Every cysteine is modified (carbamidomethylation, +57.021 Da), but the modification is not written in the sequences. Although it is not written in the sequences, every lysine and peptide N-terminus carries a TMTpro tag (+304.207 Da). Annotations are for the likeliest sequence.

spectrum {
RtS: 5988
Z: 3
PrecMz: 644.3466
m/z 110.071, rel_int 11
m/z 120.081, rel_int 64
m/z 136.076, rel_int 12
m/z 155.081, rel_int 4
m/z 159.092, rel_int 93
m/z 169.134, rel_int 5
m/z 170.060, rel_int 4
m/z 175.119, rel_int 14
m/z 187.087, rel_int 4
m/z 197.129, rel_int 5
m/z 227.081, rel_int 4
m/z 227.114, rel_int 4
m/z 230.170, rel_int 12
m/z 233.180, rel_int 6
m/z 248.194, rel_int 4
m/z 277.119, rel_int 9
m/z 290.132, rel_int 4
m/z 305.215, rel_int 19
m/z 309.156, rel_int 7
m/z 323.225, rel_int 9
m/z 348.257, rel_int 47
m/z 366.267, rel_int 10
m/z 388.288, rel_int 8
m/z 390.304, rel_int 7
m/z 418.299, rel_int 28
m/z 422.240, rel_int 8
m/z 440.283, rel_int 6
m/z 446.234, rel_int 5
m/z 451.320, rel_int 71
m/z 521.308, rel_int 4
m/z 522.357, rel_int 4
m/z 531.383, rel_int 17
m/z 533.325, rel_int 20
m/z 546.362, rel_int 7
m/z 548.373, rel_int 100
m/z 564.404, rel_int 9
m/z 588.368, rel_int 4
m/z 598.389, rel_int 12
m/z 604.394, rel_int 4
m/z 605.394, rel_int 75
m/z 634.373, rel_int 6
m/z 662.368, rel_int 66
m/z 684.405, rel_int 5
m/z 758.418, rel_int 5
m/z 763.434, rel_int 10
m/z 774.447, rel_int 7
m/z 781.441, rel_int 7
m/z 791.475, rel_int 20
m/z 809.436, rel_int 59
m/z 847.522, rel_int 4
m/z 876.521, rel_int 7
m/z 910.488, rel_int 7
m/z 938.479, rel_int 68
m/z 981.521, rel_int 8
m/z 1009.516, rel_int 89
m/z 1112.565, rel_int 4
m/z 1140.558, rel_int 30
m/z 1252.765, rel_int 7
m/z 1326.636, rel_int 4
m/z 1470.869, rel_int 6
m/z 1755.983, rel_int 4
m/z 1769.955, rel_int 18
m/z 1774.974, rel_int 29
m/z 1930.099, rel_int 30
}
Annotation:
451.320  y1
548.373  y2
605.394  y3
791.475  y4
418.299  b1
533.325  b2
662.368  b3
809.436  b4
938.479  b5
1009.516  b6
1140.558  b7
1326.636  b8
588.368  y3-NH3
774.447  y4-NH3
390.304  a1
634.373  a3
781.441  a4
910.488  a5
981.521  a6
1112.565  a7
155.081  internal-GP
277.119  internal-EF
120.081  Imm-F
159.092  Imm-W
305.215  cleaved tag
Best candidate: IDEFEAMWGPK (0.99)
Molecular formula: C77[13C]14H137N15[15N]4O24S
Explained intensity: 70%
Bonds covered: 10 of 10
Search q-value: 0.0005

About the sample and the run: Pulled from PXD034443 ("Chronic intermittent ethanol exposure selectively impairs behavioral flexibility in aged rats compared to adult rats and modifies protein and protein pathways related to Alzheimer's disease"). The origin of the sample is Rattus norvegicus. Sample conditions: material: hippocampus; time: young adult (8 weeks old at start); tmt mix: ethanol gavage and water gavage rats; fraction: 4. Protein cleavage by trypsin. These spectra were measured on Q Exactive HF.